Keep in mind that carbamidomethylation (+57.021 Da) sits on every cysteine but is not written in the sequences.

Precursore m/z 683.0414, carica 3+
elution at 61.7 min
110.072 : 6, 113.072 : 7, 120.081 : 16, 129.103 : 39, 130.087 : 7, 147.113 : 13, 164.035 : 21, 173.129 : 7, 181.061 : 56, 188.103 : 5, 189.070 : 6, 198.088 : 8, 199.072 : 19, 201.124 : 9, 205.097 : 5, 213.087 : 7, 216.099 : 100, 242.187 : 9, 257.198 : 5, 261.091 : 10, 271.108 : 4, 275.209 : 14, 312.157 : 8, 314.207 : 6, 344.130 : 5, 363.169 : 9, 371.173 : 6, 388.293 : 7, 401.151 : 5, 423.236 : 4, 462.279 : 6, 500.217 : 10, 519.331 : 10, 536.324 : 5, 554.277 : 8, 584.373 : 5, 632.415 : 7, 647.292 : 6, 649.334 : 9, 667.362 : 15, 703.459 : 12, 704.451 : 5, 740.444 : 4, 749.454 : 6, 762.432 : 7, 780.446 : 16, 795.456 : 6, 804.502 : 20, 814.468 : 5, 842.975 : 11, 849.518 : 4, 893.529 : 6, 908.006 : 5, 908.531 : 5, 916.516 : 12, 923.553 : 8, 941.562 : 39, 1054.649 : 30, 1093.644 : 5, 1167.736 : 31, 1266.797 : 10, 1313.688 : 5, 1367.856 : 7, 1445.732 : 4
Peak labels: 147.11 is y(1) +K, 275.21 is y(2) +K, 388.29 is y(3) +L, 519.33 is y(4) +M, 632.42 is y(5) +L, 703.46 is y(6) +A, 804.50 is y(7) +T, 941.56 is y(8) +H, 1054.65 is y(9) +L, 1167.74 is y(10) +I, 584.37 is y(10)^2, 1266.80 is y(11) +V, 1367.86 is y(12) +T, 814.47 is y(14)^2 +ME, 842.98 is y(15)^2 +G, 916.52 is y(16)^2 +F, 216.10 is b(2) +SQ, 363.17 is b(3) +F, 129.10 is y(1)-H2O, 130.09 is y(1)-NH3, 257.20 is y(2)-H2O, 923.55 is y(8)-H2O, 462.28 is y(8)-H2O^2, 740.44 is y(13)-NH3^2, 908.01 is y(16)-NH3^2, 198.09 is b(2)-H2O, 199.07 is b(2)-NH3, 188.10 is a(2), 173.13 is int TV-CO, 189.07 is int GM, 201.12 is int TV, 205.10 is int FG, 242.19 is int LK, 261.09 is int ME, 314.21 is int TVI, 423.24 is int LHTA, 110.07 is imm(H), 120.08 is imm(F)
Candidates:
1. SQFGMETVILHTALMLKK - confident, 99%
Mods: none
Intensity explained: 69%
Observed mass: 2046.102 Da
Order not shown by the fragments: S1-Q2, M5-E6

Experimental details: The sample material stems from Homo sapiens. Fragmentation method: HCD.